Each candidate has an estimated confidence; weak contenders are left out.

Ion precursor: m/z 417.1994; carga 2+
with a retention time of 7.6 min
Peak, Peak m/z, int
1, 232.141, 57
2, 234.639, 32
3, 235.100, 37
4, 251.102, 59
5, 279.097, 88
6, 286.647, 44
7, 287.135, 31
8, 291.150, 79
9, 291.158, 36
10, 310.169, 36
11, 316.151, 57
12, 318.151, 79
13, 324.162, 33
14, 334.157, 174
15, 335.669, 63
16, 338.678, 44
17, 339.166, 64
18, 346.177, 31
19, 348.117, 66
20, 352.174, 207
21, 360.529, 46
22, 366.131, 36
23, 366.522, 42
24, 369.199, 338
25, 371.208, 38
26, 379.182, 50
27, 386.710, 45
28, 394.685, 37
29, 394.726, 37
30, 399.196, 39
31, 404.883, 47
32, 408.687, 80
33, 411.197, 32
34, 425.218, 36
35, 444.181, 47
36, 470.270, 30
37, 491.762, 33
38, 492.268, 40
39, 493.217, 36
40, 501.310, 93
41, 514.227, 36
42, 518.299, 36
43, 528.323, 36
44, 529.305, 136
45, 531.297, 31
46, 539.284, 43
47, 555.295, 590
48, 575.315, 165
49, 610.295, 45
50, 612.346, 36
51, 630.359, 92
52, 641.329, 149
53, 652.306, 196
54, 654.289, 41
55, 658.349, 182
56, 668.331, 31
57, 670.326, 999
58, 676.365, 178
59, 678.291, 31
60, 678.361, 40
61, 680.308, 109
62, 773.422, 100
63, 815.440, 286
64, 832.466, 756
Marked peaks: 232.14 y2 +GR | 369.20 y3 +H | 234.64 y4++ +V | 555.30 y5 +S | 670.33 y6 +D | 335.67 y6++ | 279.10 b2 +YD | 366.13 b3 +S | 352.17 y3-NH3 | 652.31 y6-H2O | 348.12 b3-H2O | 251.10 a2 | 408.69 p-NH3++
Top hit: YDSVHGR 99%
PTMs: none; Molecular formula: C35H52N12O12; Backbone bonds with an ion: 5 of 6; Source protein: Glyceraldehyde 3-phosphate dehydrogenase (CCNA_03358, A0A0H3CEP3); Species: Caulobacter vibrioides

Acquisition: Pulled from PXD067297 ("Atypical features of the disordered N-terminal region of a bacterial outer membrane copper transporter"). Origin (species): Caulobacter vibrioides NA1000. Sample conditions: strain: NA1000; medium: PYE. Proteolytic enzyme: trypsin. MS used: timsTOF Pro.